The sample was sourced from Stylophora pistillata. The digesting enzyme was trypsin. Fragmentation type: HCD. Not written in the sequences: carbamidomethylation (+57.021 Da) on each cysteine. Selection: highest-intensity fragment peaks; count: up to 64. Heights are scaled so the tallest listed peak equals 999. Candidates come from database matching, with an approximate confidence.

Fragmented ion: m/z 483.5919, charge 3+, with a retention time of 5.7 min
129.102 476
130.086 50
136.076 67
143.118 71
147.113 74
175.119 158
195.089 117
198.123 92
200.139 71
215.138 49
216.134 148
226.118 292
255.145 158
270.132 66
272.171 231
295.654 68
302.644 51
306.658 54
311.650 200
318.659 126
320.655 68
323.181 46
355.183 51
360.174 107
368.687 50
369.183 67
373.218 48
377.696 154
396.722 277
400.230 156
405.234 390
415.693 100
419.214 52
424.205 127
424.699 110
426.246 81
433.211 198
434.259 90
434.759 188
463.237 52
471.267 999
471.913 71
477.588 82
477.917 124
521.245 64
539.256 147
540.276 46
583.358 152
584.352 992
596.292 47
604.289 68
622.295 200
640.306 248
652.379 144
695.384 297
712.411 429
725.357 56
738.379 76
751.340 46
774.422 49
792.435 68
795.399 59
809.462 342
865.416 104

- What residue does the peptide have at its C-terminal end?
  R, arginine.

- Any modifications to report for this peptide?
  Negative.

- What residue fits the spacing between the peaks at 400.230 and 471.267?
  gap=71.037; residue=alanine (A); residue mass=71.037

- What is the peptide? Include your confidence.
  HGKTDTPQIAQPR
Est. probability: 99%
Alternative assignments: n/a

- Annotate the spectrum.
  471.267 (y4); 584.352 (y5); 712.411 (y6); 405.234 (y7^2); 809.462 (y7); 695.384 (y6-NH3); 226.118 (internal-PQ); 396.722 (y7-NH3^2); 640.306 (b6); 272.171 (y2); 311.650 (b6-H2O^2); 622.295 (b6-H2O); 433.211 (b8^2); 175.119 (y1); 255.145 (y2-NH3); 400.230 (y3); 539.256 (b5); 424.205 (b8-H2O^2); 477.917 (precursor-NH3^3); 195.089 (b2); 424.699 (b8-NH3^2); 360.174 (b7-H2O^2); 865.416 (b8); 198.123 (internal-PQ-CO); 477.588 (precursor-H2O^3); 320.655 (b6^2); 792.435 (y7-NH3); 369.183 (b7^2); 270.132 (b5^2); 521.245 (b5-H2O); 323.181 (b3)

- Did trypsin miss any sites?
  Cleavage did not occur after K3; the total is 1.

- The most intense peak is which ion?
  It is y4 at m/z 471.267: the last 4 residues (AQPR), charge 1+.

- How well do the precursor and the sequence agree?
  A theoretical m/z of 483.5917 puts the error at +0.5 ppm.

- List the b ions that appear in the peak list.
  b2, b3, b5, b6, b7 and b8.